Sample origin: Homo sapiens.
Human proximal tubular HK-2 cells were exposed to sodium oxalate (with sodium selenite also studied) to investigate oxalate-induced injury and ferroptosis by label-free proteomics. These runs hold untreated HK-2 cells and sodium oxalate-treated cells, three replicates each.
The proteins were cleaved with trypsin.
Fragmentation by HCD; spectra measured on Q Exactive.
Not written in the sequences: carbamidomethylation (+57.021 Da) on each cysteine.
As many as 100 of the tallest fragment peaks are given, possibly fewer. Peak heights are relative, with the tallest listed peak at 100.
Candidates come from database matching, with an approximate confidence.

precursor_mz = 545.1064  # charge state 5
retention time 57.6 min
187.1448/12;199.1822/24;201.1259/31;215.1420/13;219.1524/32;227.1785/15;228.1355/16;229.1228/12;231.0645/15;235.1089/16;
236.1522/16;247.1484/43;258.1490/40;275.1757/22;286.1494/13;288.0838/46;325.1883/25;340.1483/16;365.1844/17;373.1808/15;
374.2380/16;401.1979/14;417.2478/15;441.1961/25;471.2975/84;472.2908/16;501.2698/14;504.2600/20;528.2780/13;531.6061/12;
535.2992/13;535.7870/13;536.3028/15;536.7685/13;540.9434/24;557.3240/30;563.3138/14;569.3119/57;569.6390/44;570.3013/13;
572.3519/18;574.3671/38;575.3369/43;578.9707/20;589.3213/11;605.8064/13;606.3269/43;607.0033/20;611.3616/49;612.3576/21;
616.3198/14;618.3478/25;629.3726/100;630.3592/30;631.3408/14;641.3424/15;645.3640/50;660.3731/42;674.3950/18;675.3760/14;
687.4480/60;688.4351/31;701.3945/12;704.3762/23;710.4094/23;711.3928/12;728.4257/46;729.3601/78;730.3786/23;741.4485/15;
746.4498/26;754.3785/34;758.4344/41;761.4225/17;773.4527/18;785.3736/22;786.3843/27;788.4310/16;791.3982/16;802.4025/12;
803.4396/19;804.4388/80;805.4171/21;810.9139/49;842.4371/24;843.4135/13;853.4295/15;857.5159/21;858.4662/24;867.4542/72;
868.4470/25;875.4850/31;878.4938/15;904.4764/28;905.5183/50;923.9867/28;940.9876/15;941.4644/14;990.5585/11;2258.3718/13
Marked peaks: y4^2 236.1522; y2-NH3 258.1490; y2 275.1757; PVQ internal 325.1883; b3 340.1483; y3 374.2380; b4 441.1961; y4 471.2975; b15^3 540.9434; y5 572.3519; y6-H2O 611.3616; b17^3 616.3198; y6 629.3726; y7-H2O 710.4094; y7-NH3 711.3928; y7 728.4257; b14^2 754.3785; b15-NH3^2 802.4025; b15^2 810.9139; y15^2 858.4662; b16^2 867.4542; y8 875.4850; y16-NH3^2 878.4938; b17^2 923.9867
Leading candidate: AMHTPKPSVGEEKDIIIFVGTPVQK - high
Elemental formula: C123H201N31O36S; Precursor mass error: +14.1 ppm; Cleavages seen: 13 of 24; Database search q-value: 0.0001; Protein match: Proliferation marker protein Ki-67 (MKI67, P46013); Protein positions: 1295-1319; Species: Homo sapiens; Precursor neutral mass: 2720.496 Da